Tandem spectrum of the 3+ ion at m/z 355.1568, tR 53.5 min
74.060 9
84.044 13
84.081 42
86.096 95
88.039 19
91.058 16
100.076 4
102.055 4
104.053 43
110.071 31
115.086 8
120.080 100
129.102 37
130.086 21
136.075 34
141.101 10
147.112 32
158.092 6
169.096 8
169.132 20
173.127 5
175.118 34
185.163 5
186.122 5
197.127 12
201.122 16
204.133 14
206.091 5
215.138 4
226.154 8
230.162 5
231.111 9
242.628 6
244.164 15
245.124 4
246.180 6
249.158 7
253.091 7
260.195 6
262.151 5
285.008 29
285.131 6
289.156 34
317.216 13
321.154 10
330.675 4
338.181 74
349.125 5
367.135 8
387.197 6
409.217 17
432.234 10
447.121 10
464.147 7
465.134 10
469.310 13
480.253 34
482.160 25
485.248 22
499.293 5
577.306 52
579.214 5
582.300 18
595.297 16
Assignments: 88.039 = a1; 110.071 = imm. H; 120.080 = imm. F; 136.075 = imm. Y; 158.092 = y1-NH3; 175.118 = y1; 321.154 = y2-NH3; 338.181 = y2; 349.125 = b3-H2O; 367.135 = b3; 464.147 = b4-H2O; 465.134 = b4-NH3; 482.160 = b4; 485.248 = y3; 579.214 = b5; 582.300 = y4
ID: DNHDPFYR (99%)
PTMs: none
Chemical formula: C47H62N14O15
Mass error: -3.1 ppm
Intensity explained: 35%
Protein: Eukaryotic translation initiation factor 5 (TIF5, P38431)
Precursor neutral mass: 1062.449 Da
Residues the ladder does not order: D1-H3

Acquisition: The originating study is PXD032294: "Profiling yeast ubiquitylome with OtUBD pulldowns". Biological source: Saccharomyces cerevisiae. Sample conditions: material: whole cell lysate, affinity pulldown eluate; medium: YPD; time: mid-exponential phase. Digested with trypsin. Instrument = Q Exactive.